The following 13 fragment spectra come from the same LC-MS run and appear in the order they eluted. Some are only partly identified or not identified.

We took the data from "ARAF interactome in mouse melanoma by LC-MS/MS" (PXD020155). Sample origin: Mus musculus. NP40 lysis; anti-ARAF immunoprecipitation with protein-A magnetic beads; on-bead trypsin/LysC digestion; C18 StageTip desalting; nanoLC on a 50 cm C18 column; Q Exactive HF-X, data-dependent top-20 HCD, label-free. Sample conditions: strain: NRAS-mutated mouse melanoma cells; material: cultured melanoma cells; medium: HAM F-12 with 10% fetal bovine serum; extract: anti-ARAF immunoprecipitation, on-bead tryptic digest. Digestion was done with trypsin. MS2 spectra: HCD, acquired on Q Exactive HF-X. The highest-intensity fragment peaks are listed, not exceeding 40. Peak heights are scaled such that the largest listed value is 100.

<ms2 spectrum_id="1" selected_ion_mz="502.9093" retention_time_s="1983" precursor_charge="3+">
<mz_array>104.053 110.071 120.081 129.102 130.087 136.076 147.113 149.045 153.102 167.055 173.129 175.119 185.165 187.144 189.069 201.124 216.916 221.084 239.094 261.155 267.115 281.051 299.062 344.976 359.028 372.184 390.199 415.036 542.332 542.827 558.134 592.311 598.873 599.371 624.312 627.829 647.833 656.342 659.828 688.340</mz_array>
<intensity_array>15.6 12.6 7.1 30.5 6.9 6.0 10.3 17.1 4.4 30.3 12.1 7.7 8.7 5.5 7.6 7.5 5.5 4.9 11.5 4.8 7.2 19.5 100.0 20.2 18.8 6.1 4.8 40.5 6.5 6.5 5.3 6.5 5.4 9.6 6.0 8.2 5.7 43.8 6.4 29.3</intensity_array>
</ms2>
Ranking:
- MGANNLERM[Oxidation]GLER 0.90
Formula: C59H103N21O21S2
Monoisotopic mass: 1505.7079 Da
Error: -1.2 ppm
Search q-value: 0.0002
Protein: Heterogeneous nuclear ribonucleoprotein M (Hnrnpm, Q9D0E1)
Peaks accounted for:
- y1 +R, 175.119
- y10^2, 624.312
- y11^2 +A, 659.828
- y12^2 +G, 688.340
- b2 +MG, 189.069
- y10-CH4SO^2, 592.311
- y11-CH4SO^2, 627.829
- y12-CH4SO^2, 656.342
- imm(M), 104.053

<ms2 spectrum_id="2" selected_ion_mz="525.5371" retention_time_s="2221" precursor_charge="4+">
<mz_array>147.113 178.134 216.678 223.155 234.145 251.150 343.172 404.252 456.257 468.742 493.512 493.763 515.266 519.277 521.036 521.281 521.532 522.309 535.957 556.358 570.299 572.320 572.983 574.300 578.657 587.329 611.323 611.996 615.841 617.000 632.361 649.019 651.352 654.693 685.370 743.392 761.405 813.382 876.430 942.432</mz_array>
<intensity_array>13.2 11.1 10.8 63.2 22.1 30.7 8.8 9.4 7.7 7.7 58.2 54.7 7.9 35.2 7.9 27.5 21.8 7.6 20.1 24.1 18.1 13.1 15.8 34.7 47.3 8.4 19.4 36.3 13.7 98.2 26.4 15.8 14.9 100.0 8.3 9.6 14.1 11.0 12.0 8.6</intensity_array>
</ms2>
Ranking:
- HIDFSLRSPYGGGRPGRVK 0.90
Formula: C93H147N31O25
Monoisotopic mass: 2098.1184 Da
Error: +0.4 ppm
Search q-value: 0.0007
Protein: Small ribosomal subunit protein uS4 (Rps9, Q6ZWN5)
Peaks accounted for:
- y1 +K, 147.113
- y5, 556.358
- y11^2, 572.320
- y12^2 +S, 615.841
- y16^3, 578.657
- y17^3 +D, 617.000
- y18^3 +I, 654.693
- b2 +HI, 251.150
- b14^3, 515.266
- y13-NH3^2, 685.370
- a2, 223.155
- p-H2O^4, 521.036
- p-NH3^4, 521.281
- p-NH3^4 M+1, 521.532

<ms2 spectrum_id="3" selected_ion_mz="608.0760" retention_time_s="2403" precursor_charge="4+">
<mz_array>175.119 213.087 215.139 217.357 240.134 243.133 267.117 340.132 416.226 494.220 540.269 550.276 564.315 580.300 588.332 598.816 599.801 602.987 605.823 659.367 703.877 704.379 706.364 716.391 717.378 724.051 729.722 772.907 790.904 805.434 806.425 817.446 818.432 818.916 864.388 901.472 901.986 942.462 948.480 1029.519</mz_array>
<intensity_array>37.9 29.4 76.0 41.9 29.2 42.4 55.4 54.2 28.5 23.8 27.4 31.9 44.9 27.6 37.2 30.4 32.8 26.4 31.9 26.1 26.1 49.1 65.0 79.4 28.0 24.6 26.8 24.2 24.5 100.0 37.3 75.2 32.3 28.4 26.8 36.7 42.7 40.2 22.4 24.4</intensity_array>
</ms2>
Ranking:
- LEEQKPERVKPFMTGAAEQIK 0.90
Formula: C107H177N29O33S
Monoisotopic mass: 2428.2784 Da
Error: -1.5 ppm
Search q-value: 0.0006
Protein: Translationally-controlled tumor protein (Tpt1, P63028)
Peaks accounted for:
- y5, 588.332
- y6 +A, 659.367
- y7 +G, 716.391
- y8 +T, 817.446
- y9 +M, 948.480
- y16^2, 901.472
- y19^3 +EQK, 729.722
- b2 +LE, 243.133
- a2, 215.139

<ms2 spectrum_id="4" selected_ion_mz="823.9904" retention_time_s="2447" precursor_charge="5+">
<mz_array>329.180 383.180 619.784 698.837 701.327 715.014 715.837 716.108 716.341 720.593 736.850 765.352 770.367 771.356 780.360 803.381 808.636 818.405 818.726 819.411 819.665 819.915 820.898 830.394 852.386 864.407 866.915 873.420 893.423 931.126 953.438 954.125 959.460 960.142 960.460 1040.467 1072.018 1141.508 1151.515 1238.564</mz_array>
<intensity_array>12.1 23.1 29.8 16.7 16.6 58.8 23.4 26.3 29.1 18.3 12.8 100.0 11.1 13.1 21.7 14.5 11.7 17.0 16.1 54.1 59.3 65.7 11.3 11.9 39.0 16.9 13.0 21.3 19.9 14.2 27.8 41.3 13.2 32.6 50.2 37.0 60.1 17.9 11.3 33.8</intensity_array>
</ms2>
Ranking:
- IQFRSGSSHASQDASVSYPQHHVGNLSPTSTSPNSYER 0.90
Formula: C174H263N55O62
Monoisotopic mass: 4114.9118 Da
Error: +0.9 ppm
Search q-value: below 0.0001
Protein: RNA-binding protein 7 (Rbm7, Q9CQT2)
Peaks accounted for:
- y6, 765.352
- y6^2, 383.180
- y7 +S, 852.386
- y8 +T, 953.438
- y9 +S, 1040.467
- y10 +T, 1141.508
- y11 +P, 1238.564
- y11^2, 619.784
- b13^2, 701.327
- b14^2 +A, 736.850
- b15^2 +S, 780.360
- b17^2 +VS, 873.420
- b22^3, 803.381
- b25^3 +VGN, 893.423
- b26^3 +L, 931.126
- b27^3 +S, 960.142
- b15-H2O^2, 771.356
- b16-H2O^2, 820.898
- b17-H2O^2, 864.407

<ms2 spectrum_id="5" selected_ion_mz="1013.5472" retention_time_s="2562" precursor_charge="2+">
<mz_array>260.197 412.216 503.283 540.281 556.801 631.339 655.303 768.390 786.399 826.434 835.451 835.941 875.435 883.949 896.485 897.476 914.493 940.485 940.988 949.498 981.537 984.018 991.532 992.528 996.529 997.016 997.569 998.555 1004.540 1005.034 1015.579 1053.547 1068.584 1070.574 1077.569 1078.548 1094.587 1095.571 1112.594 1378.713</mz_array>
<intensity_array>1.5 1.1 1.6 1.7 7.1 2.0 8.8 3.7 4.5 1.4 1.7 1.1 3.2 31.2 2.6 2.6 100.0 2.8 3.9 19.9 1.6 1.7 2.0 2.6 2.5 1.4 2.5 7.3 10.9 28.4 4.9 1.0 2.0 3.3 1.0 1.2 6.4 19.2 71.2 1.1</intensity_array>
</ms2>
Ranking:
- RLIGRTWNDPSVQQDIK 0.90
Formula: C88H144N28O27
Monoisotopic mass: 2025.0756 Da
Error: +2.1 ppm
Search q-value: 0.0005
Protein: Endoplasmic reticulum chaperone BiP (Hspa5, P20029)
Peaks accounted for:
- y2 +IK, 260.197
- y4 +QD, 503.283
- y5 +Q, 631.339
- y8 +PSV, 914.493
- b8, 997.569
- b9 +D, 1112.594
- b9^2, 556.801
- b14^2, 826.434
- b15^2 +D, 883.949
- b16^2 +I, 940.485
- y8-H2O, 896.485
- b9-H2O, 1094.587
- b9-NH3, 1095.571
- b12-NH3, 1378.713
- b15-NH3^2, 875.435
- p-H2O^2, 1004.540
- p-NH3^2, 1005.034
- internal PSVQ, 412.216
- internal PSVQQD, 655.303
- b16^2 M+1, 940.988

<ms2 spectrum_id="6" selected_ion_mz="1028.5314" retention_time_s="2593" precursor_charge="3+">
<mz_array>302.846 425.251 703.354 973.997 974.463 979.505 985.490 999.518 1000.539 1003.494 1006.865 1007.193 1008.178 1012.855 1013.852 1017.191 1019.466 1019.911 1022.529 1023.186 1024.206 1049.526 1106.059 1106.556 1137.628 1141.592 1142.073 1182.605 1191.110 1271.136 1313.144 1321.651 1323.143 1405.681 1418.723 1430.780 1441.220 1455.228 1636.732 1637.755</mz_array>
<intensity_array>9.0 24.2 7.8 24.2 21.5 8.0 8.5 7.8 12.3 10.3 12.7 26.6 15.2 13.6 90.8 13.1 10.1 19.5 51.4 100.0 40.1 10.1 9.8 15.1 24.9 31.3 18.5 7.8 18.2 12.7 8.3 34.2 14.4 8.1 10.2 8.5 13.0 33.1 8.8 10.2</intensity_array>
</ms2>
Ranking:
- VMSTQRVANTSTQTMGPRPAAAAAAATPAVR 0.90
Formula: C127H219N43O42S2
Monoisotopic mass: 3082.5764 Da
Error: -1.3 ppm
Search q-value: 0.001
Protein: Polyadenylate-binding protein 1 (Pabpc1, P29341)
Peaks accounted for:
- y13, 1137.628
- y23^2, 1106.059
- y24^2 +A, 1141.592
- y25^2 +V, 1191.110
- b6, 703.354
- b18^2, 973.997
- b26^2, 1271.136
- b27^2 +T, 1321.651
- b29^2 +PA, 1405.681
- b30^2 +V, 1455.228
- y4-NH3, 425.251
- y16-NH3, 1430.780
- y25-NH3^2, 1182.605
- y29-NH3^2, 1418.723
- b20-NH3^2, 1049.526
- b27-NH3^2, 1313.144
- p-H2O^3, 1022.529
- y23^2 M+1, 1106.556

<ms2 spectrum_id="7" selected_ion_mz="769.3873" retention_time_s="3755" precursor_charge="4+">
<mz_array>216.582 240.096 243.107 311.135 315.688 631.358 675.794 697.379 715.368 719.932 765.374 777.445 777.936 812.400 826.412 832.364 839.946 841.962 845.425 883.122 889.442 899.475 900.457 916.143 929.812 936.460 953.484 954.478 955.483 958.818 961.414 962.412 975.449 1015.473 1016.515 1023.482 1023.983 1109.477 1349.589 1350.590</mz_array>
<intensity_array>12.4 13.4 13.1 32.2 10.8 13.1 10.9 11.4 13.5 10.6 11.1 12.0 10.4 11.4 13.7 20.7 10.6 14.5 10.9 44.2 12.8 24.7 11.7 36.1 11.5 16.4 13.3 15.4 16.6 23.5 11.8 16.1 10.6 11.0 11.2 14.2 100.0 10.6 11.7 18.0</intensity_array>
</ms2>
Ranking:
- EAQVNVRMDSFDEDLARPSGLLAQERK 0.90
Formula: C129H212N40O45S
Monoisotopic mass: 3073.5251 Da
Error: -1.6 ppm
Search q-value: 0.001
Protein: Thyroid hormone receptor-associated protein 3 (Thrap3, Q569Z6)
Peaks accounted for:
- y5, 631.358
- y13^2, 719.932
- y14^2 +D, 777.445
- y15^2 +E, 841.962
- y16^2 +D, 899.475
- y18^2 +SF, 1016.515
- y23^3, 883.122
- y24^3 +V, 916.143
- y25^3 +Q, 958.818
- b3-H2O, 311.135

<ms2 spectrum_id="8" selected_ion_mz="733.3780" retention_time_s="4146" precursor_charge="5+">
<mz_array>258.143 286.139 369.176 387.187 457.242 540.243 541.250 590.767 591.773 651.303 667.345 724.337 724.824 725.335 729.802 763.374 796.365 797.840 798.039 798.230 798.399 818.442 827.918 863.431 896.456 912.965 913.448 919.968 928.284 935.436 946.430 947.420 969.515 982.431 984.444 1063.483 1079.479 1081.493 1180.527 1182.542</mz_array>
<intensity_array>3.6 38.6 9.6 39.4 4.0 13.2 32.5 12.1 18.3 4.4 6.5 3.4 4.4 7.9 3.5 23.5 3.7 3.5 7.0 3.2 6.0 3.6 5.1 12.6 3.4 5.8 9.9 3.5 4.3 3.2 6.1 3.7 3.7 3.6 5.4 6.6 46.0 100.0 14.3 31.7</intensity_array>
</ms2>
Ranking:
- MKEIAEAYLGHPVTNAVITVPAYFNDSQRQATK 0.60
Peaks accounted for:
- y7, 818.442
- y13^2, 763.374
- y16^2 +ITV, 919.968
- b15^2, 827.918
- b16^2 +A, 863.431
- b17^2 +V, 912.965
- b18^2 +I, 969.515

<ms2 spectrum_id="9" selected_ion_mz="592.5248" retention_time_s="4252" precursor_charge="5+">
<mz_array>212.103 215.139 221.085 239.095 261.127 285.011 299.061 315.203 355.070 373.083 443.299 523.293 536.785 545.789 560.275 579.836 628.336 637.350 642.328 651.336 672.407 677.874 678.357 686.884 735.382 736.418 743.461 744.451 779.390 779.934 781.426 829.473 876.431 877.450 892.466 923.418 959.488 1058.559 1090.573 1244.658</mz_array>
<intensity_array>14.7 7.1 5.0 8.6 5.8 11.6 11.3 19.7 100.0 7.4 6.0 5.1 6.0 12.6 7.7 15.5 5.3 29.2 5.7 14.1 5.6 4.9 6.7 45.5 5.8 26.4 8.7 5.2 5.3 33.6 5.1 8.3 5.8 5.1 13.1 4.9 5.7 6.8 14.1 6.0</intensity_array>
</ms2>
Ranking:
- LTGM[Oxidation]AFRVPTPNVSVVDLTCRLEKPAK 0.90
Formula: C130H220N36O38S2
Monoisotopic mass: 2957.5831 Da
Error: +1.5 ppm
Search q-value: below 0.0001
Peaks accounted for:
- y3 +PAK, 315.203
- y4 +K, 443.299
- y9^2, 523.293
- y10^2 +L, 579.836
- y11^2 +D, 637.350
- y12^2 +V, 686.884
- y13^2 +V, 736.418
- y14^2 +S, 779.934
- y15^2 +V, 829.473
- b2 +LT, 215.139
- b8, 892.466
- b10 +PT, 1090.573
- b10^2, 545.789
- b12^2 +PN, 651.336
- y12-H2O^2, 677.874
- b10-H2O^2, 536.785
- b12-H2O^2, 642.328
- b14-H2O^2, 735.382
- internal PN, 212.103

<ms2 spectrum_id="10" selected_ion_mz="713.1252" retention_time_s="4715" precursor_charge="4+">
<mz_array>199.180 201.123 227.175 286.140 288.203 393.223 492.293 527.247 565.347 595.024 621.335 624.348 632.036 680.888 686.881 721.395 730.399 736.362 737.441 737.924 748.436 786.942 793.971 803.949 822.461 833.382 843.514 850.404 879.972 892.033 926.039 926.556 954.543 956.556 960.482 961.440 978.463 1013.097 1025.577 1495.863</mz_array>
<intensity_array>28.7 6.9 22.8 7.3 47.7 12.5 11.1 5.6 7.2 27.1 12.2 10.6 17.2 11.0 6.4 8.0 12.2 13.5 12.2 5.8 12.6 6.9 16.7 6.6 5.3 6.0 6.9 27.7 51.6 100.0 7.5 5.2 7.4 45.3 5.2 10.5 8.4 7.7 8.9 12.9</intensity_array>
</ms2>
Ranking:
- IASDGLKGRVFEVSLADLQNDEVAFR 0.90
Formula: C125H201N35O41
Monoisotopic mass: 2848.4719 Da
Error: -0.1 ppm
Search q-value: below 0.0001
Peaks accounted for:
- y3 +AFR, 393.223
- y4 +V, 492.293
- y5 +E, 621.335
- y6 +D, 736.362
- y7 +N, 850.404
- y8 +Q, 978.463
- b13^2, 686.881
- b14^2 +S, 730.399
- b15^2 +L, 786.942
- b16^2 +A, 822.461
- b17^2 +D, 879.972
- y7-NH3, 833.382
- y8-NH3, 961.440
- b14-H2O^2, 721.395
Further peaks fit a co-eluting peptide: DLGLAFEIPAHIK (2+, m/z 712.40): b3 286.140, y5 565.347, y8 954.543, y9 1025.577

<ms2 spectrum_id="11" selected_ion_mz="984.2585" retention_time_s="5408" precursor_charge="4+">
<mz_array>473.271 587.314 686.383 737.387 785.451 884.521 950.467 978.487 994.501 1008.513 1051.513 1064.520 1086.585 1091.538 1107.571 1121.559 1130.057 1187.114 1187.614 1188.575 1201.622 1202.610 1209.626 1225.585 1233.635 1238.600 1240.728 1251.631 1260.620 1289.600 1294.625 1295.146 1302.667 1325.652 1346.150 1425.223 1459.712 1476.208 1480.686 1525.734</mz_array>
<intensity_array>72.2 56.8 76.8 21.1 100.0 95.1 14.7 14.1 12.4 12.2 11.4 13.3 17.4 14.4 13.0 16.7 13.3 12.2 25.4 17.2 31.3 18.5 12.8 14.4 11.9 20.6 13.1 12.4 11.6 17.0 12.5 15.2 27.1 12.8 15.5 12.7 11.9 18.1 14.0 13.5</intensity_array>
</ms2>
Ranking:
- LFIGGLNVQTSESGLRGHFEAFGTLTDCVVVVNPQTK 0.90
Formula: C175H277N47O54S
Monoisotopic mass: 3933.0095 Da
Error: -1.2 ppm
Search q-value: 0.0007
Protein: Heterogeneous nuclear ribonucleoprotein A0 (Hnrnpa0, Q9CX86)
Peaks accounted for:
- y4, 473.271
- y5 +N, 587.314
- y6 +V, 686.383
- y7 +V, 785.451
- y8 +V, 884.521
- y10 +CV, 1086.585
- y11 +D, 1201.622
- y12 +T, 1302.667
- y34^3, 1187.614
- b21^2, 1107.571
- b23^2 +FG, 1209.626
- b28^2, 1476.208
- b29^2 +V, 1525.734
- b24-NH3^2, 1251.631

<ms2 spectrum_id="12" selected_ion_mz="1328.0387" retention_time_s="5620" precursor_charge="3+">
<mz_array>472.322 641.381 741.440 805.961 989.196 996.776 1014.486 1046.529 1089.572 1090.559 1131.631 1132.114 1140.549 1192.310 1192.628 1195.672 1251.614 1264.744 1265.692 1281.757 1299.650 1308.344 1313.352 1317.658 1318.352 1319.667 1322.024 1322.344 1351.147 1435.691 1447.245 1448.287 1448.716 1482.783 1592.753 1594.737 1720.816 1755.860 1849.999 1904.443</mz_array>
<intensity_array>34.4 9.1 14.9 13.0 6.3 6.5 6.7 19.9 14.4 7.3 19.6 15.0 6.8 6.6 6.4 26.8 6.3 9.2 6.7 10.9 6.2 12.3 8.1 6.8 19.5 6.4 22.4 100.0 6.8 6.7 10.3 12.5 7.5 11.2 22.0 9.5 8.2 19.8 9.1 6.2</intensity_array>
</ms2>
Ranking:
- RELLMGIFEMGWEKPSPIQEESIPIALSGRDILAR 0.60
Peaks accounted for:
- y4, 472.322
- y12, 1281.757
- y12^2, 641.381
- y14^2 +SI, 741.440
- y15^2 +E, 805.961
- y21^2, 1131.631
- y22^2 +K, 1195.672
- y26^2, 1447.245
- b9, 1089.572
- b13, 1592.753
- y12-NH3, 1264.744
- y17-H2O, 1849.999
- p-H2O^3, 1322.024
- p-NH3^3, 1322.344

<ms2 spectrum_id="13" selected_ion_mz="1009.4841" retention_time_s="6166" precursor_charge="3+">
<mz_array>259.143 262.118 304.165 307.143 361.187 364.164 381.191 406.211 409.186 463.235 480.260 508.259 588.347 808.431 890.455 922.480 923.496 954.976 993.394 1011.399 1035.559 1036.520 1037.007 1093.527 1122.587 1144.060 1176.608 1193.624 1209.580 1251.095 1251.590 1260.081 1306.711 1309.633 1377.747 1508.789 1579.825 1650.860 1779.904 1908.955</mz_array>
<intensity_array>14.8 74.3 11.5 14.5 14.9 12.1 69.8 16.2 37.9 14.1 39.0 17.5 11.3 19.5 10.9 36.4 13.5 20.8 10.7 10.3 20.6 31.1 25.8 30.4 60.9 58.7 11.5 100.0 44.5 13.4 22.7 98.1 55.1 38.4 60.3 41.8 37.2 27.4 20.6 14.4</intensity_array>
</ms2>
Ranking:
- GFGFVTMTNYEEAAMAIASLNGYRLGDK 0.99
Formula: C134H204N34O42S2
Monoisotopic mass: 3025.4314 Da
Error: -0.3 ppm
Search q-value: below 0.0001
Protein: ELAV-like protein 1 (Elavl1, P70372)
Peaks accounted for:
- y5, 588.347
- y7 +GY, 808.431
- y8 +N, 922.480
- y9 +L, 1035.559
- y10 +S, 1122.587
- y11 +A, 1193.624
- y12 +I, 1306.711
- y13 +A, 1377.747
- y14 +M, 1508.789
- y15 +A, 1579.825
- y16 +A, 1650.860
- y17 +E, 1779.904
- y17^2, 890.455
- y18 +E, 1908.955
- y18^2, 954.976
- y19^2 +Y, 1036.520
- y20^2 +N, 1093.527
- y21^2 +T, 1144.060
- y22^2 +M, 1209.580
- y24^2 +VT, 1309.633
- b3 +GFG, 262.118
- b4 +F, 409.186
- b5 +V, 508.259
- y11-NH3, 1176.608
- y23-H2O^2, 1251.095
- y23-NH3^2, 1251.590
- a4, 381.191
- a5, 480.260
- internal GFV, 304.165